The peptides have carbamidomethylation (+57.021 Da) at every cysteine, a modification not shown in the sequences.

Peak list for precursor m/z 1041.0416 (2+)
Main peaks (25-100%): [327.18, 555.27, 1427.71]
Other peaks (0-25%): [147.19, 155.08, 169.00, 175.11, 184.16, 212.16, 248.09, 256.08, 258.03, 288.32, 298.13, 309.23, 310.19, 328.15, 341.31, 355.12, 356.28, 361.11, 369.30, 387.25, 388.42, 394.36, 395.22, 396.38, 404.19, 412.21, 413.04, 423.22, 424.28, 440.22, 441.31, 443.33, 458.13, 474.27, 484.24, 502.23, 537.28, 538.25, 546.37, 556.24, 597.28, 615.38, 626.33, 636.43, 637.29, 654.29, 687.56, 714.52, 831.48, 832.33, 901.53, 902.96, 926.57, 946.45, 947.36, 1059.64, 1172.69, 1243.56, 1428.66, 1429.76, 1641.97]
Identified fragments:
y1 175.11
y2 288.32
y3 387.25
y4 502.23
y5 615.38
y7 831.48
y8 946.45
y9 1059.64
y10 1172.69
y13 1427.71
y13(2+) 714.52
b2 212.16
b3 327.18
b4 440.22
b5 555.27
b6 654.29
y3-H2O 369.30
y4-H2O 484.24
b3-H2O 309.23
b4-NH3 423.22
b5-H2O 537.28
b5-NH3 538.25
a2 184.16
a4 412.21
a6 626.33
b4-NH3+i 424.28
b4+i 441.31
b5+i 556.24
y7+i 832.33
y8+i 947.36
y13+i 1428.66
Rank 1: [+26.0157]-ANDIDVPSALIDSEIDVLR (80%)

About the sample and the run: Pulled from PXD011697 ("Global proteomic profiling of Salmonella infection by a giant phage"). Conditions of this sample: organism: Salmonella enterica serovar Typhimurium; material: cells; medium: M9CA medium with glucose. The sample was digested using trypsin. The mass spectrometer used for acquisition was Orbitrap Fusion Lumos. Expect fragment mass errors of up to 0.5 m/z.